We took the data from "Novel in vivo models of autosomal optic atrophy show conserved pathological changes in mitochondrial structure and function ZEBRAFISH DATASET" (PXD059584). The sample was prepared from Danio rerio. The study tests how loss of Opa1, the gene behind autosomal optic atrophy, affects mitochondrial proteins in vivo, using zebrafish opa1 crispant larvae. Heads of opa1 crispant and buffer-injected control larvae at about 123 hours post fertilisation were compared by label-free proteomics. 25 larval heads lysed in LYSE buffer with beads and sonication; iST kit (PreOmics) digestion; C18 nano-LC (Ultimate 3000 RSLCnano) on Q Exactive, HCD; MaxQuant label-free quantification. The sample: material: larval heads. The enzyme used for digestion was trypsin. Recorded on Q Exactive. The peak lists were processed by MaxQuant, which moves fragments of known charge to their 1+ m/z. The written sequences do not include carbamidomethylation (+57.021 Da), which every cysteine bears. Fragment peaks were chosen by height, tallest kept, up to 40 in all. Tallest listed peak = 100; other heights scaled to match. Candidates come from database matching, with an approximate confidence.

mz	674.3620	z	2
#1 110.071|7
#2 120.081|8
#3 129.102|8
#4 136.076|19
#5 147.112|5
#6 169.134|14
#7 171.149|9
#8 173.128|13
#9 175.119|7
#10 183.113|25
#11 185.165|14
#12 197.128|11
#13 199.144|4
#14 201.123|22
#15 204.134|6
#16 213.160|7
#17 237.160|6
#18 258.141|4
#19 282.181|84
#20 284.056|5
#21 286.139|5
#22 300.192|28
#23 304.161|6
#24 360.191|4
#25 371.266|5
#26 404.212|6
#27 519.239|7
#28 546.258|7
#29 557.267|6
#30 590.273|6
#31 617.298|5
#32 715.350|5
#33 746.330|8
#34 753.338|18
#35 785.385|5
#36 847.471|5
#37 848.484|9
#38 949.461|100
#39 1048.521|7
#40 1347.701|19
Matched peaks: 147.112 y1, 204.134 y2, 404.212 y4, 519.239 y5, 590.273 y6, 753.338 y7, 949.461 y9, 1048.521 y10, 201.123 b2, 300.192 b3, 129.102 y1-H2O, 183.113 b2-H2O, 282.181 b3-H2O, 173.128 a2, 169.134 int(VP-CO), 171.149 int(VV-CO), 197.128 int(VP), 199.144 int(VV), 360.191 int(PVY), 546.258 int(PVYAD), 136.076 imm(Y)
Ranking:
1) VTVVPVYADAEGK (99%)
Elemental formula: C61H98N14O20
Calculated mass: 1346.7082 Da
Error: +0.9 ppm
Bond coverage: 9 of 12
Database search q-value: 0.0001
Neutral mass: 1346.709 Da
Order not shown by the fragments: V1-T2, P5-V6, A10-E11